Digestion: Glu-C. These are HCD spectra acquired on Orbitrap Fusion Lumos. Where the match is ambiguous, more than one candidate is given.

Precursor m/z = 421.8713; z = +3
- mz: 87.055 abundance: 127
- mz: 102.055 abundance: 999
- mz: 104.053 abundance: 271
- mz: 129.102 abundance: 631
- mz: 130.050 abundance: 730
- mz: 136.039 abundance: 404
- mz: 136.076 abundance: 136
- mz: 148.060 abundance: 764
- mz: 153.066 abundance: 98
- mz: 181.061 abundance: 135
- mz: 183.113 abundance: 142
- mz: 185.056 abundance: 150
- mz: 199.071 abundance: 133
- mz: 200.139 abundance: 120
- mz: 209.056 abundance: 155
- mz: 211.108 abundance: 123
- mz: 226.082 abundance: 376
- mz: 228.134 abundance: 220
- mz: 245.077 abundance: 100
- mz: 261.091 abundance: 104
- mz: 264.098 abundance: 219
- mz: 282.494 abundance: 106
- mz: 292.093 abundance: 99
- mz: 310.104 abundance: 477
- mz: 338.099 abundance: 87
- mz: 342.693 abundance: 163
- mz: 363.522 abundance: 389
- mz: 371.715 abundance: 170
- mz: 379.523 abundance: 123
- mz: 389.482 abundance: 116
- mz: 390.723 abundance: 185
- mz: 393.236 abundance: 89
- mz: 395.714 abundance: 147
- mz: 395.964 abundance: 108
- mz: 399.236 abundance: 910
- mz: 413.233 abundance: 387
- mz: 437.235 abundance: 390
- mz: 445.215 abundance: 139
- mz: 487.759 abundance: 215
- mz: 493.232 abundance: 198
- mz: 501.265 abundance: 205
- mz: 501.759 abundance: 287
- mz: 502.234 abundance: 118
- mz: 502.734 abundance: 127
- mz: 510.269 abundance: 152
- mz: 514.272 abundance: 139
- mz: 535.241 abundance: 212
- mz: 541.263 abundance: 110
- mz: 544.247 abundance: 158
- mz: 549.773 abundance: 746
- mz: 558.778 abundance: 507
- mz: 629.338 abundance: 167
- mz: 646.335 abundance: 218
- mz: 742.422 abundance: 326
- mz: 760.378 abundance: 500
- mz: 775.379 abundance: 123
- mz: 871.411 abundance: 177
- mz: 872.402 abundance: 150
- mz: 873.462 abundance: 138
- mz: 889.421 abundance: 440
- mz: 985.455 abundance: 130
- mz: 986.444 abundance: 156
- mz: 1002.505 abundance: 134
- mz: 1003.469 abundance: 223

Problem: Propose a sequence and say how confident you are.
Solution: INKRTEMENE - confident, 99%

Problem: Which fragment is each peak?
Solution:
87.06: immonium N
102.06: immonium E
104.05: immonium M
130.05: y1-H2O
148.06: y1
200.14: a2
211.11: b2-NH3
228.13: b2
245.08: y2-NH3
371.72: b6++
437.24: b7++
501.76: b8++
549.77: b9-H2O++
558.78: b9++
742.42: b6
873.46: b7
1002.51: b8